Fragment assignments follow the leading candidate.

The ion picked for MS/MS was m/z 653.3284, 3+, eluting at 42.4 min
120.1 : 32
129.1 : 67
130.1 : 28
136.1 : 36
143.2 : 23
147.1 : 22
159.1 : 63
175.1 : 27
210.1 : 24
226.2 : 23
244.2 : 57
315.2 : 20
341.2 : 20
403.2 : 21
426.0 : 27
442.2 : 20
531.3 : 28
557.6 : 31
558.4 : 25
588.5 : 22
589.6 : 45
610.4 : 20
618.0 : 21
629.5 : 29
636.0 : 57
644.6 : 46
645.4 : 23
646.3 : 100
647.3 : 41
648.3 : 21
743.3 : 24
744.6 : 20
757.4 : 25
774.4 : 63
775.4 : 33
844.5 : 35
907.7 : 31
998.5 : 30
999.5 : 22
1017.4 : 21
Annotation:
175.1  y1
403.2  y3
646.3  y5
774.4  y6
1017.4  y8
557.6  y9 2+
743.3  b7
844.5  b8
998.5  b10
757.4  y6-NH3
159.1  W immonium
647.3  y5 isotope
775.4  y6 isotope
999.5  b10 isotope
Peptide: ISIKPTCTPGWQGWNNR [firm]
Mods: none
Precursor mass error: +0.3 ppm
Share of listed intensity explained: 40%
Bonds covered: 8 of 16
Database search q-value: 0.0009
From protein: Calsyntenin-1 (CLSTN1, O94985)
Position in protein: 255-271
Species: Homo sapiens
Measured neutral mass: 1956.963 Da
Order not shown by the fragments: I1-C7, G13-W14

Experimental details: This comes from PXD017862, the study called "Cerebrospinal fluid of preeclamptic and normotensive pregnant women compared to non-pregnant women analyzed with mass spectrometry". The analysed material came from Homo sapiens. Digestion protease: trypsin. MS instrument: Orbitrap Fusion Lumos | fragmentation: HCD. Fragment tolerance: 0.5 m/z.